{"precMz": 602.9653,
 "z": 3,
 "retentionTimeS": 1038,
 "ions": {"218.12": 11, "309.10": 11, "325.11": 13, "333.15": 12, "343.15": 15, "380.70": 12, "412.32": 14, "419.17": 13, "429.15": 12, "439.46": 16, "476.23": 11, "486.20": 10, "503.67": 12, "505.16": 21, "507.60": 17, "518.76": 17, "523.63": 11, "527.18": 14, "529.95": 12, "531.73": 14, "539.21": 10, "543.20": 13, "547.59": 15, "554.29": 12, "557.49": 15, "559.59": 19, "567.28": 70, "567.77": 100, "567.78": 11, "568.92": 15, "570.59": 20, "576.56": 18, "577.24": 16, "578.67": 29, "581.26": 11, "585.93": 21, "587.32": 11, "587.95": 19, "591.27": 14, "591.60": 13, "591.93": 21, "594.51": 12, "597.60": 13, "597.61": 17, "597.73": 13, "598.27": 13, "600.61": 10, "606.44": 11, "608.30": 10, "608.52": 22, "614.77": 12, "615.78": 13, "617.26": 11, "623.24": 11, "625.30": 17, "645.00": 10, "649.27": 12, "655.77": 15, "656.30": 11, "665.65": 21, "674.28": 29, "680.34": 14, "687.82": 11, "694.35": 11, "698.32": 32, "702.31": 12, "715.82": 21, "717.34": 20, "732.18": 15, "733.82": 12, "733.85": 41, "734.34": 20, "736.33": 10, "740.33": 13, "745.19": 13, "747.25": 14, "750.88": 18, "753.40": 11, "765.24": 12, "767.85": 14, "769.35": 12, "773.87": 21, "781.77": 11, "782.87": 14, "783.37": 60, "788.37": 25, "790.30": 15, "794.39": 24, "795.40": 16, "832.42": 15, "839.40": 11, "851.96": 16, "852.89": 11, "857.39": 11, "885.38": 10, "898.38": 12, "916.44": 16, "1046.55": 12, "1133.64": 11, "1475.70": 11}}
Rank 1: NQVAM(+15.99)NPK(+114.04)NTVFDAK
Confidence in the match: strong, 95%
Modified residues: oxidation on M5 and a diglycine remnant of ubiquitin on K8
Calculated mass: 1805.8730 Da
Backbone bonds with an ion: 10 of 14
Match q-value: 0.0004
Protein: Heat shock protein 70 (Q6WGI4)
Location: 38-52
Neutral mass: 1805.874 Da
Ion assignments:
- 567.77: y9(2+)
- 783.37: y13(2+)
- 733.85: y12(2+)
- 698.32: y11(2+)
- 674.28: b6
- 794.39: y7
- 518.76: y8(2+)
- 680.34: y6
- 325.11: b3-NH3
- 543.20: b5-NH3
- 333.15: y3
- 614.77: b10(2+)
- 1133.64: y9
- 218.12: y2

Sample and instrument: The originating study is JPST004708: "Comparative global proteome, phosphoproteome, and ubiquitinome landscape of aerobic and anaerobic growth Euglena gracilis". In terms of species, the sample is from Euglena gracilis. Recorded for this sample: strain: NIES-48; material: cells; treatment: aerobic; medium: nitrogen-free modified Cramer-Myers medium pH 3.5; extract: K-epsilon-GG ubiquitin remnant peptide enrichment; method: timsTOF HT, 60 min gradient, DDA. The digestion used trypsin. Expect fragment mass errors of up to 0.5 m/z.